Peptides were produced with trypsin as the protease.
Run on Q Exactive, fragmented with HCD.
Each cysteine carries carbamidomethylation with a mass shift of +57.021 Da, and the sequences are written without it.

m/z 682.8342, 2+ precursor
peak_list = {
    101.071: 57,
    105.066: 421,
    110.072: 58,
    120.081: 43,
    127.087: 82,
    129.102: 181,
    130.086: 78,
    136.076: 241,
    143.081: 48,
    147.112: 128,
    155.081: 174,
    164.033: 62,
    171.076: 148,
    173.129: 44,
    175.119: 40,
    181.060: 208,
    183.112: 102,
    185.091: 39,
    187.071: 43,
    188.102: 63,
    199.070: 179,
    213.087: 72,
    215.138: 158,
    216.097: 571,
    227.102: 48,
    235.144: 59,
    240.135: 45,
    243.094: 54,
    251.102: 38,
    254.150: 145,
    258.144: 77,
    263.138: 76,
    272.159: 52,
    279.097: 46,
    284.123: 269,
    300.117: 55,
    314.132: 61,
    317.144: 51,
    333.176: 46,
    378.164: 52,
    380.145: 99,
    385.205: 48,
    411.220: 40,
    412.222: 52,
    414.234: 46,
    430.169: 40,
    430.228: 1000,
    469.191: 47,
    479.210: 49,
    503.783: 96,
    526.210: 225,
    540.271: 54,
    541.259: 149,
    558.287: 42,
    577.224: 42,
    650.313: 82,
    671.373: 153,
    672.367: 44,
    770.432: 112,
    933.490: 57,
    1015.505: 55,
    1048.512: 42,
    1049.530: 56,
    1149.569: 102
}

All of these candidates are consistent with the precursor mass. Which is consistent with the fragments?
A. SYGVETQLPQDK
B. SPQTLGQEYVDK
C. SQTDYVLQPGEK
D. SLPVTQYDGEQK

C, sequence SQTDYVLQPGEK. Number of matched b and y ions: 2 for A, 2 for B, 11 for C and 1 for D.

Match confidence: 0.99
What each peak is: 147.11 y1+; 333.18 y3+; 430.23 y4+; 558.29 y5+; 671.37 y6+; 770.43 y7+; 933.49 y8+; 1048.51 y9+; 1149.57 y10+; 216.10 b2+; 317.14 b3+; 129.10 y1-H2O+; 130.09 y1-NH3+; 258.14 y2-H2O+; 412.22 y4-H2O+; 540.27 y5-H2O+; 541.26 y5-NH3+; 199.07 b2-NH3+; 300.12 b3-NH3+; 577.22 b5-H2O+; 188.10 a2+; 127.09 PG-CO internal; 155.08 PG internal; 187.07 GE internal; 235.14 YV-CO internal; 251.10 DY-CO internal; 263.14 YV internal; 279.10 DY internal; 284.12 PGE internal; 378.16 DYV internal; 380.15 TDY internal; 479.21 TDYV internal; 101.07 imm. Q; 136.08 imm. Y